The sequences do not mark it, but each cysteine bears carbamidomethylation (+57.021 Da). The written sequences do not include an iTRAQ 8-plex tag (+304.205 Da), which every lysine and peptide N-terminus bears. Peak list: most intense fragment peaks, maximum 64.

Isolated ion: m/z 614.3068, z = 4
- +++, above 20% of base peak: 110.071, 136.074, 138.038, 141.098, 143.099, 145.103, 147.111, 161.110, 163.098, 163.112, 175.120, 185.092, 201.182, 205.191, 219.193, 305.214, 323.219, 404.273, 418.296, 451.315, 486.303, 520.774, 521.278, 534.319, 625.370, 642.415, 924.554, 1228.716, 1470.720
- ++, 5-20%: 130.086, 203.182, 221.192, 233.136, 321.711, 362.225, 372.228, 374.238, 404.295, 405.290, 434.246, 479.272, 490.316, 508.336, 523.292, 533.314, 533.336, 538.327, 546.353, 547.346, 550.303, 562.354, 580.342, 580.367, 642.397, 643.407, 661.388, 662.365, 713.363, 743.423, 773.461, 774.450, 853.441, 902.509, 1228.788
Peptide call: IENLQSHDNNEIYEK (99%)
Mods: only the fixed ones | Error: -27.1 ppm | Explained intensity: 24%
Interpreted peaks:
451.315,y1 +K
580.367,y2 +E
743.423,y3 +Y
550.303,y6++ +NEI
418.296,b1 +I
547.346,b2 +E
661.388,b3 +N
902.509,b5 +LQ
562.354,y2-H2O
110.071,imm. H
136.074,imm. Y
305.214,whole tag

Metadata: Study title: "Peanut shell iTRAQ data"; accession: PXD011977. Sample organism: Arachis hypogaea. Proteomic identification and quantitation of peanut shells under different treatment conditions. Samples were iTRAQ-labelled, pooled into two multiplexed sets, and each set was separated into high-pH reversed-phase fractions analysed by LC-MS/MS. Experimental condition: run type: fraction series; material: shell; extract: high-pH reversed-phase peptide fraction; itraq channels: mixed treatment conditions. Digestion was done with trypsin. Analysis was carried out on TripleTOF 5600.